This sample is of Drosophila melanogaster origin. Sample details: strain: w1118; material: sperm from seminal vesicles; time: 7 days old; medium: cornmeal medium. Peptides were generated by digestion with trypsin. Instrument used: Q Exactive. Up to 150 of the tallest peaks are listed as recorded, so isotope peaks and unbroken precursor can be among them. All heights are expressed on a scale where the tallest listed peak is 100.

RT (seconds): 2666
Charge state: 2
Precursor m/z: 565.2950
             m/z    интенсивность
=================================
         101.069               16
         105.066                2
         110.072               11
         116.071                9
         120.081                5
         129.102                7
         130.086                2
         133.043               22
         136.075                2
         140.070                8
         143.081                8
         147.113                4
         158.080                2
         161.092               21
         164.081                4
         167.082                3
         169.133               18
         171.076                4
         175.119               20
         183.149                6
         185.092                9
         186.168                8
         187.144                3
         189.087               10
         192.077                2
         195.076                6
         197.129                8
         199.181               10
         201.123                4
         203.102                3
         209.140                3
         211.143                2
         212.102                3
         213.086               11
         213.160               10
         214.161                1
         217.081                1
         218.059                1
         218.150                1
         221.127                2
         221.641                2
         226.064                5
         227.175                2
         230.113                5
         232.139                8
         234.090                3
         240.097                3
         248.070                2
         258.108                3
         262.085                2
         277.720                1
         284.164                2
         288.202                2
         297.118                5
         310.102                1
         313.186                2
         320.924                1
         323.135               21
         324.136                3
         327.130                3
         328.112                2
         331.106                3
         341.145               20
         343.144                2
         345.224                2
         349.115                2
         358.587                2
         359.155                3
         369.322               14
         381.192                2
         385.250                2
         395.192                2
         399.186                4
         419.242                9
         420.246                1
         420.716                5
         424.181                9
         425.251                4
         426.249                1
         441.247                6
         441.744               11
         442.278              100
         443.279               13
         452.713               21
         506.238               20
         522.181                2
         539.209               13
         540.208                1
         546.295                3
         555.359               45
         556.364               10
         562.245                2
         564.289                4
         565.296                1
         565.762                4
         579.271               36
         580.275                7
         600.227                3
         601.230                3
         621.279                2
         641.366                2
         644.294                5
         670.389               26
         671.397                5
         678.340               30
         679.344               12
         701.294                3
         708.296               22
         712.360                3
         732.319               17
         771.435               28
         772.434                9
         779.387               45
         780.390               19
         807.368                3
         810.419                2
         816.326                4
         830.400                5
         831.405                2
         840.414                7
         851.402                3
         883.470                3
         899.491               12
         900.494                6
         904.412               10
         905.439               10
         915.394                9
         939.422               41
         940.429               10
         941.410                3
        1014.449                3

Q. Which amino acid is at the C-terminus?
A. Arginine [R].

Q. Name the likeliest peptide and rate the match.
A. ETQTDIPIGR [high, 99%]

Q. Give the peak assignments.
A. 175.119 is y_1 +R, 232.139 is y_2 +G, 345.224 is y_3 +I, 442.278 is y_4 +P, 555.359 is y_5 +I, 670.389 is y_6 +D, 771.435 is y_7 +T, 899.491 is y_8 +Q, 359.155 is b_3 +ETQ, 425.251 is y_4-NH3, 441.247 is y_8-H2O^2, 213.086 is b_2-H2O, 341.145 is b_3-H2O, 203.102 is a_2, 565.296 is prec^2, 101.069 is immonium Q, 443.279 is y_4 M+1, 556.364 is y_5 M+1, 671.397 is y_6 M+1, 772.434 is y_7 M+1, 900.494 is y_8 M+1

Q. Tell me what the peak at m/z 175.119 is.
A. That's y_1 at m/z 175.119, in other words the last residue (R), charge 1+.